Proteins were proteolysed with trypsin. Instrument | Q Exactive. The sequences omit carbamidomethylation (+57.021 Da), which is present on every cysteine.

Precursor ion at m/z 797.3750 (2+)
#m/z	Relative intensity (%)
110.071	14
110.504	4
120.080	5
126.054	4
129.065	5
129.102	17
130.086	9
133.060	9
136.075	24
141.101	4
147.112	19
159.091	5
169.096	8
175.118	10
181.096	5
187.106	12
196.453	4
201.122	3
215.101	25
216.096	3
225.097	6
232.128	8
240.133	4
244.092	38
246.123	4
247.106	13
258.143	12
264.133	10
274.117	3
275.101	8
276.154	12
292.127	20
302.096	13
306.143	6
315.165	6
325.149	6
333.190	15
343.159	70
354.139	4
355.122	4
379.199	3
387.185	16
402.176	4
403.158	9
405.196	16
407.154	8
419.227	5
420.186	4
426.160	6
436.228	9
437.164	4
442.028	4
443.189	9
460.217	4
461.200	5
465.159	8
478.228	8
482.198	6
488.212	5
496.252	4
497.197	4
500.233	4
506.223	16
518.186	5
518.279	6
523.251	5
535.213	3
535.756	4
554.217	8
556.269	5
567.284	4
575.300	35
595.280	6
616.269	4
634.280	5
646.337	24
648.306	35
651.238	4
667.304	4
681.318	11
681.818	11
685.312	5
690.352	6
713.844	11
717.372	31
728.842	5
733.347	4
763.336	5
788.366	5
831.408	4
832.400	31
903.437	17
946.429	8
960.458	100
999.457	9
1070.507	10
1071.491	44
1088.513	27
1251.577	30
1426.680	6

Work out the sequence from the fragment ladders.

The neutral mass of the precursor (m/z 797.3750, 2+) is 1592.735 Da.

y-ion series, C-terminus onward, starting at 19.018 (water plus a proton):
y1 147.112: +128.094 = K
y2 276.154: +129.042 = E
y3 405.196: +129.042 = E
y4 518.279: +113.083 = L/I
y5 575.300: +57.021 = G
y6 646.337: +71.037 = A
y7 717.372: +71.035 = A
y8 832.400: +115.028 = D
y9 903.437: +71.037 = A
y10 960.458: +57.021 = G
y11 1088.513: +128.055 = Q
y12 1251.577: +163.064 = Y
Last y -> MH+ (whole peptide): 342.17 = a gap that may be R + W (this step gives no order)

The b ladder begins at 1.007 (a proton) and is read from the N-terminus:
b2 215.101: +214.094 = a gap that may be D + V (this step gives no order)
b3 343.159: +128.058 = Q
b4 506.223: +163.064 = Y
b5 634.280: +128.057 = Q

Combined: [214.094]QYQGADAAGLEEK. These steps give only the mass of each gap. Each L may be isoleucine.

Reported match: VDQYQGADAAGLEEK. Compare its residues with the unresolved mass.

VD weighs 214.095, for the gap of 214.094.
Peptide mass: 1592.732 Da (calculated).

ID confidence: very strong, 99%
Peak assignments: 129.065 (internal-GA), 129.102 (y1-H2O), 130.086 (y1-NH3), 136.075 (imm. Y), 147.112 (y1), 187.106 (a2), 215.101 (b2), 216.096 (internal-DQ-CO), 244.092 (internal-DQ), 258.143 (y2-H2O), 264.133 (internal-QY-CO), 276.154 (y2), 292.127 (internal-QY), 315.165 (a3), 325.149 (b3-H2O), 343.159 (b3), 387.185 (y3-H2O), 405.196 (y3), 407.154 (internal-DQY), 420.186 (internal-QYQ), 478.228 (a4), 488.212 (b4-H2O), 506.223 (b4), 518.279 (y4), 535.213 (internal-DQYQ), 535.756 (y11-H2O²⁺), 575.300 (y5), 616.269 (b5-H2O), 634.280 (b5), 646.337 (y6), 681.318 (y13-H2O²⁺), 681.818 (y13-H2O²⁺ 13C), 717.372 (y7), 788.366 (p-H2O²⁺), 832.400 (y8), 903.437 (y9), 960.458 (y10), 1070.507 (y11-H2O), 1071.491 (y11-NH3), 1088.513 (y11), 1251.577 (y12)